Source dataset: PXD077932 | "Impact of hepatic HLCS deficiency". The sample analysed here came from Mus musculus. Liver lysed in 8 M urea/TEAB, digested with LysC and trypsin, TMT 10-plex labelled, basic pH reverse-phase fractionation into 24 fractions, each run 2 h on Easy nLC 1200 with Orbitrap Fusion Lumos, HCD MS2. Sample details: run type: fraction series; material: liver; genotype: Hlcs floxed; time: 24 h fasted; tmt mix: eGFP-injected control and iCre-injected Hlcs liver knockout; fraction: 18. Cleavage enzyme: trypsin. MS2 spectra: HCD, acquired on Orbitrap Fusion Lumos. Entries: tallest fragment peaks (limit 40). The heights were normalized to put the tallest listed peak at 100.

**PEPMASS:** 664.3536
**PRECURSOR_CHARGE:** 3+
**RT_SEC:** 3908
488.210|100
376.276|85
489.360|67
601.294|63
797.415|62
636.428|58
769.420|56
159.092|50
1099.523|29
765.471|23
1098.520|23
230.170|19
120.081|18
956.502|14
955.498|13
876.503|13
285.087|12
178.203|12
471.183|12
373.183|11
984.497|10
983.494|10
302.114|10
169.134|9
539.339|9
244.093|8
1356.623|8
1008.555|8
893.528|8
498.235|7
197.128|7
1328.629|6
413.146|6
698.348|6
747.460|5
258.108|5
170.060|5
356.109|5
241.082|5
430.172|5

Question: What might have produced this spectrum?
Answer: RTDDIPVWDQEFLK(+229.16) (99%)

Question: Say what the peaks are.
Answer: 120.081: F immonium; 159.092: W immonium; 169.134: PV-CO internal; 197.128: PV internal; 230.170: cleaved tag; 244.093: DQ internal; 258.108: QE internal; 302.114: WD internal; 373.183: b3; 376.276: y1; 430.172: WDQ internal; 471.183: b4-NH3; 488.210: b4; 489.360: y2; 498.235: PVWD internal; 601.294: b5; 636.428: y3; 698.348: b6; 747.460: y4-H2O; 765.471: y4; 769.420: a7; 797.415: b7; 876.503: y5-NH3; 893.528: y5; 955.498: a8; 956.502: a8 iso1; 983.494: b8; 984.497: b8 iso1; 1008.555: y6; 1098.520: b9; 1099.523: b9 iso1